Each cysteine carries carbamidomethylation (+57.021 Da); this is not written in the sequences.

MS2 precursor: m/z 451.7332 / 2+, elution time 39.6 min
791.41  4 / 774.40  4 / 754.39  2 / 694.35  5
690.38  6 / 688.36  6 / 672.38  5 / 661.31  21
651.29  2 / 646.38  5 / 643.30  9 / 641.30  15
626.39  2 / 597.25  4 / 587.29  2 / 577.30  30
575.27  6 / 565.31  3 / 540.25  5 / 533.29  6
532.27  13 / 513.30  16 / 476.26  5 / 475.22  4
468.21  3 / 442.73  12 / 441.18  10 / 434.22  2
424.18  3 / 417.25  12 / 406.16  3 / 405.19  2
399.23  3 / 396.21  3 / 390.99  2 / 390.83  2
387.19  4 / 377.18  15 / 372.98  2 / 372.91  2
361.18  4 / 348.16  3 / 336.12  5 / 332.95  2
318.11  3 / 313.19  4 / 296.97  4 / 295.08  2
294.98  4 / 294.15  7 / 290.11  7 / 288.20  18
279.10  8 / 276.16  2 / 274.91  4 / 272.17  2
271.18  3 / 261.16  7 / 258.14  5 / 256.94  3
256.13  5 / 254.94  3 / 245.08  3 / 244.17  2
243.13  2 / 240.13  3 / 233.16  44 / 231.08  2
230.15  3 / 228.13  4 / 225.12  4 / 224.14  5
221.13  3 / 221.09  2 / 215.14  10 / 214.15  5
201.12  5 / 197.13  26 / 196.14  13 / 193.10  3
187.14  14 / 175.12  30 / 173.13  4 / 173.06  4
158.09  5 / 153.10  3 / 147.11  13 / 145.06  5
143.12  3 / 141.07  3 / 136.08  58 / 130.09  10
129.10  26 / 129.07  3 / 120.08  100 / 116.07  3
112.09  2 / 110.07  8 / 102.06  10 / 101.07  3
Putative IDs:
1. QLEDELR: 99%
PTMs: none; Monoisotopic mass: 901.4505 Da; Share of listed intensity explained: 20%; Cleavages seen: 6 of 6; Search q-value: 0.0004; Source protein: Protein Hook homolog 2 (HOOK2, Q96ED9); Protein positions: 347-353; Taxon: Homo sapiens; Residues whose order the peaks leave open: none
Fragment annotation:
mz,ion
175.12,y1+ +R
288.20,y2+ +L
417.25,y3+ +E
532.27,y4+ +D
661.31,y5+ +E
774.40,y6+ +L
158.09,y1-NH3+
271.18,y2-NH3+
399.23,y3-H2O+
643.30,y5-H2O+
224.14,b2-H2O+
225.12,b2-NH3+
468.21,b4-H2O+
597.25,b5-H2O+
101.07,a1+
214.15,a2+
442.73,prec-H2O++
102.06,immonium E
112.09,immonium R-NH3

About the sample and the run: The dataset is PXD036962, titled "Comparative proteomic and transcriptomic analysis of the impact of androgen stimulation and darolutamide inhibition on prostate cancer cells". The biological material was derived from Homo sapiens. Sample details: strain: VCaP; material: prostate cancer cell line. Digested with trypsin. Peptides were fragmented with HCD and the spectra were recorded on Q Exactive Plus.